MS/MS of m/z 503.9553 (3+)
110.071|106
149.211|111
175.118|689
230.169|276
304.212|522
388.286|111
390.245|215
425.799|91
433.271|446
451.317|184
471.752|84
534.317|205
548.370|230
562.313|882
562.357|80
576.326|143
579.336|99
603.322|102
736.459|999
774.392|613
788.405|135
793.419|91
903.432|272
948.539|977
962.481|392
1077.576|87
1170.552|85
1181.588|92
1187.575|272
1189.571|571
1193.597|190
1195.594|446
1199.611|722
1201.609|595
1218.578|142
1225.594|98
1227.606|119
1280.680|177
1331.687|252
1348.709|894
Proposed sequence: [TMTpro]-QEPDEK[TMTpro]R
Estimated confidence: confident, 99%
Cleavages seen: 5 of 6
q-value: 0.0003
Observed mass: 1508.844 Da
Annotated peaks:
110.071|106 none
149.211|111 none
175.118|689 y1
230.169|276 none
304.212|522 y2++
388.286|111 none
390.245|215 none
425.799|91 none
433.271|446 b1
451.317|184 none
471.752|84 none
534.317|205 a2
548.370|230 none
562.313|882 b2
562.357|80 none
576.326|143 none
579.336|99 none
603.322|102 none
736.459|999 y3
774.392|613 b4
788.405|135 none
793.419|91 none
903.432|272 b5
948.539|977 y5
962.481|392 none
1077.576|87 y6
1170.552|85 none
1181.588|92 none
1187.575|272 none
1189.571|571 none
1193.597|190 none
1195.594|446 none
1199.611|722 none
1201.609|595 none
1218.578|142 none
1225.594|98 none
1227.606|119 none
1280.680|177 none
1331.687|252 none
1348.709|894 none

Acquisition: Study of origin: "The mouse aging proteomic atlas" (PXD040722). The sample originates from Mus musculus. Experimental condition: strain: C57BL/6J; genotype: wild type; mixed in run: ages 6, 15, 24 and 30 months. Proteins were subjected to digestion with trypsin. MS instrument: Orbitrap Fusion Lumos.